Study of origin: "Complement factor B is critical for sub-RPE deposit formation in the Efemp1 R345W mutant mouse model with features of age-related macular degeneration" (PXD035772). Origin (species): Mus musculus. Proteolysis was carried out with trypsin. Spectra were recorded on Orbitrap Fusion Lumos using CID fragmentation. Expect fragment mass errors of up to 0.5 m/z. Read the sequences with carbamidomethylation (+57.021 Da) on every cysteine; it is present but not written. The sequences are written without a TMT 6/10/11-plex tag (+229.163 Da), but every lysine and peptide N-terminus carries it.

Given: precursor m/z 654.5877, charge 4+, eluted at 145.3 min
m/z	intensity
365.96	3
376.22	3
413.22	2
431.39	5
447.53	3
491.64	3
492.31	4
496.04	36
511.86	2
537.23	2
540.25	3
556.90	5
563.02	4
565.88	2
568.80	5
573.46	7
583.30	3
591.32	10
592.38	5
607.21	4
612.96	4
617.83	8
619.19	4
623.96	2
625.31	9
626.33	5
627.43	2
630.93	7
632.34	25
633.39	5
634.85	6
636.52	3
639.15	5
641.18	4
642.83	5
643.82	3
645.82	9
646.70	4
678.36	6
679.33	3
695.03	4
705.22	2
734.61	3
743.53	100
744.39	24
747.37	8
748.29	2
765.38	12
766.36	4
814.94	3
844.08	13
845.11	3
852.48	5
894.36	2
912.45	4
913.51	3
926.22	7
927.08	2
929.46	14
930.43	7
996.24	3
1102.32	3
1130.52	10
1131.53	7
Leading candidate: VYVSSFW(diox)PQDYKPDTHR (confidence 90%)
Mods: dioxidation on W7
Molecular formula: C115[13C]8H177N27[15N]2O34
Explained intensity: 56%
Backbone bonds with an ion: 9 of 16
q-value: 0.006
From protein: Sarcalumenin (Srl, Q7TQ48)
Residues: 287-303
Organism: Mus musculus
Precursor neutral mass: 2614.322 Da
Order not shown by the fragments: V1-Y2, P8-Q9, D10-K12, P13-D14, T15-R17
Marked peaks: 743.53 -> y10 2+ | 496.04 -> y10 3+ | 844.08 -> y11-NH3 2+ | 765.38 -> b5 | 1130.52 -> b7 | 591.32 -> b3 | 625.31 -> y5 | 617.83 -> y12 3+ | 747.37 -> b5-H2O | 630.93 -> y8 2+ | 1131.53 -> b7 isotope | 678.36 -> b4 | 592.38 -> b3 isotope | 626.33 -> y5 isotope | 852.48 -> y11 2+ | 912.45 -> b6 | 766.36 -> b5 isotope | 492.31 -> b2 | 607.21 -> y5-H2O | 679.33 -> b4 isotope | 913.51 -> b6 isotope | 748.29 -> b5-H2O isotope | 413.22 -> y3